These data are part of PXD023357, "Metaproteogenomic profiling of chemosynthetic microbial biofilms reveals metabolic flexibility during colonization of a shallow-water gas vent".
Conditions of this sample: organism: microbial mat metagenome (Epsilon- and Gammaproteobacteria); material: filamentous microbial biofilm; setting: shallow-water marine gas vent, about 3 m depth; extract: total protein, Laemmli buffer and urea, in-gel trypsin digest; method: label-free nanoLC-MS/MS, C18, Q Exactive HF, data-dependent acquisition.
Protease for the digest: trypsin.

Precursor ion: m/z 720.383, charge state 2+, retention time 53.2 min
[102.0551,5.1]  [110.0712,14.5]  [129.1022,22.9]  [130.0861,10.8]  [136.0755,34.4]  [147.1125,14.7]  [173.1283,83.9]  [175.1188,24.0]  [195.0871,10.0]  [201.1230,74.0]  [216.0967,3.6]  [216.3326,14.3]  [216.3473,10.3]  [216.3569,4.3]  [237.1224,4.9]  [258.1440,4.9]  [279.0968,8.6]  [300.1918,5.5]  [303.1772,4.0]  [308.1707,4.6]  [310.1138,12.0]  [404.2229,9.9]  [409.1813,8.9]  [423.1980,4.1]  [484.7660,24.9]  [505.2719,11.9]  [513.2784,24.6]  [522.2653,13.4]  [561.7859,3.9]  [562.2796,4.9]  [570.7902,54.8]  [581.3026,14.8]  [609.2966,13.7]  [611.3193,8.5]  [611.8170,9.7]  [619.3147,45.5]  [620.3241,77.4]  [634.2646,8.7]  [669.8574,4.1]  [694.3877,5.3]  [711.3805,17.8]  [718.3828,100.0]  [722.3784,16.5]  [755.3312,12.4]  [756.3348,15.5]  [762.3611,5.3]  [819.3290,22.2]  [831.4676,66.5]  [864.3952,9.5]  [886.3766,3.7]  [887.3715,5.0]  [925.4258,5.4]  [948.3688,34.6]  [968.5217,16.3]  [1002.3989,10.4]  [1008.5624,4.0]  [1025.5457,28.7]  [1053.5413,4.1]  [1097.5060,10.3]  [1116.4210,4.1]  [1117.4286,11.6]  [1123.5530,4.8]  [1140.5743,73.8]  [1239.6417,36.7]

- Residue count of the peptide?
  Residues: 14.

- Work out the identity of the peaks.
  y1 +R 175.1188 | y3 +AG 303.1772 | y4 +T 404.2229 | y5 +T 505.2719 | y6 +N 619.3147 | y7 +V 718.3828 | y8 +I 831.4676 | y9 +H 968.5217 | y9++ 484.7660 | y10 +G 1025.5457 | y10++ 513.2784 | y11 +D 1140.5743 | y11++ 570.7902 | y12 +V 1239.6417 | y12++ 620.3241 | y13++ +V 669.8574 | b2 +TV 201.1230 | b3 +V 300.1918 | b6 +DGH 609.2966 | b7 +I 722.3784 | y11-NH3 1123.5530 | y11-H2O++ 561.7859 | y11-NH3++ 562.2796 | y12-H2O++ 611.3193 | y12-NH3++ 611.8170 | a2 173.1283 | a6 581.3026 | a7 694.3877 | precursor-H2O++ 711.3805 | int GH 195.0871 | int NT 216.0967 | int GHI 308.1707 | int DGH 310.1138 | int VDGH 409.1813 | int DGHI 423.1980 | imm H 110.0712

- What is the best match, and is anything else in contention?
  #1 TVVDGHIVNTTAGR | confident, 99%